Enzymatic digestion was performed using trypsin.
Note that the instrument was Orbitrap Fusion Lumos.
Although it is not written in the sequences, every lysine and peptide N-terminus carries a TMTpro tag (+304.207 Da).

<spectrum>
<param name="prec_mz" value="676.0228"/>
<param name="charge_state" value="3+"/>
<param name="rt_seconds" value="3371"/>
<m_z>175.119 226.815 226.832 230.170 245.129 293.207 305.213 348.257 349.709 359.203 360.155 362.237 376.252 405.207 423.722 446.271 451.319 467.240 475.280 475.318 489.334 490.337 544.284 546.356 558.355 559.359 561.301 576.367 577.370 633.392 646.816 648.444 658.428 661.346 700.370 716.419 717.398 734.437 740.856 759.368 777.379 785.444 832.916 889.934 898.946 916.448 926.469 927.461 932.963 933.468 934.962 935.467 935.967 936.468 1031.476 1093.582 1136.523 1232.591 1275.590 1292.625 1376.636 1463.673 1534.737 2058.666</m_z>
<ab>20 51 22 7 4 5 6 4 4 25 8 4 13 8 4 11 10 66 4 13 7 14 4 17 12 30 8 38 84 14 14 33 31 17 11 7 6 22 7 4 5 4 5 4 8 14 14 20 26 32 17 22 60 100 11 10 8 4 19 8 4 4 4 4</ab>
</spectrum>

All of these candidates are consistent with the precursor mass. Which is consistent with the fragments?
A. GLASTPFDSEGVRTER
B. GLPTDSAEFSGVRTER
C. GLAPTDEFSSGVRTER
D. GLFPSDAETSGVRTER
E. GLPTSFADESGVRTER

A, that is, GLASTPFDSEGVRTER. The b and y ions that match come to 19 for A, 9 for B, 11 for C, 9 for D and 12 for E.

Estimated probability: 99%
Assigned peaks: 175.119 (y1+), 305.213 (cleaved tag), 359.203 (y6++), 360.155 (internal PFD), 362.237 (b1+), 405.207 (y3+), 423.722 (y7++), 467.240 (y8++), 475.318 (b2+), 544.284 (y4-NH3+), 546.356 (b3+), 561.301 (y4+), 633.392 (b4+), 646.816 (y11++), 700.370 (y6-NH3+), 716.419 (b5-H2O+), 717.398 (y6+), 734.437 (b5+), 740.856 (y13++), 832.916 (y15++), 916.448 (y8-NH3+), 926.469 (b15++), 933.468 (y8+), 1031.476 (y9-NH3+), 1093.582 (b8+), 1275.590 (y11-NH3+), 1292.625 (y11+), 1376.636 (y12-NH3+), 1463.673 (y13-NH3+), 1534.737 (y14-NH3+)